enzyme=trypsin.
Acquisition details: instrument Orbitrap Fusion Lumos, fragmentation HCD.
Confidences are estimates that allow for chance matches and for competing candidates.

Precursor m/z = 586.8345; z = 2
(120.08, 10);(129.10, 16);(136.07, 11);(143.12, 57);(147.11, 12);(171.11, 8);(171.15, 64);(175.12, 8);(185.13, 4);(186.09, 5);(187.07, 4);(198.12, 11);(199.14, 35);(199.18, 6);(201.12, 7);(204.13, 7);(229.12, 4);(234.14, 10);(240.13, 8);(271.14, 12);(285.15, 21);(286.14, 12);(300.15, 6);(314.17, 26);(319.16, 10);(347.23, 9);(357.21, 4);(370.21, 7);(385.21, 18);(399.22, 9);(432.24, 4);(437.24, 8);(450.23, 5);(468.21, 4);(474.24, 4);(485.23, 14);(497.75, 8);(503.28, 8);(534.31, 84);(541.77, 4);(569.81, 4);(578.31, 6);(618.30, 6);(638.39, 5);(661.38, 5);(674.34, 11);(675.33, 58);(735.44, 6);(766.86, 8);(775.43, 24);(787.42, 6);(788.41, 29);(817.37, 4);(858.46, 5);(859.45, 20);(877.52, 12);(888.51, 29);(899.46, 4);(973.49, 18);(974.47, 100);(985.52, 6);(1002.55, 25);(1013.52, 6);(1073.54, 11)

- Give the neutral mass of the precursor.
  1171.654 Da, which is the difference m/z − 1.00728 multiplied by 2.

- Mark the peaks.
  y1-H2O 129.10
a1 143.12
y1 147.11
b1 171.11
y2 234.14
b2 285.15
y3 347.23
precursor-NH3(2+) 578.31
y6 661.38
y7 775.43
y8 888.51
y9-NH3 985.52
y9 1002.55

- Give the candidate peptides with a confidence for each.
  (cam)-LNLNNTVLSK
Posterior probability: 0.90

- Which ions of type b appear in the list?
  b1 and b2.

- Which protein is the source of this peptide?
  Bifunctional glutamate/proline--tRNA ligase (EPRS1, P07814), residues 426 to 435.

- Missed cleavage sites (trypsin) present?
  Missed cleavages: none.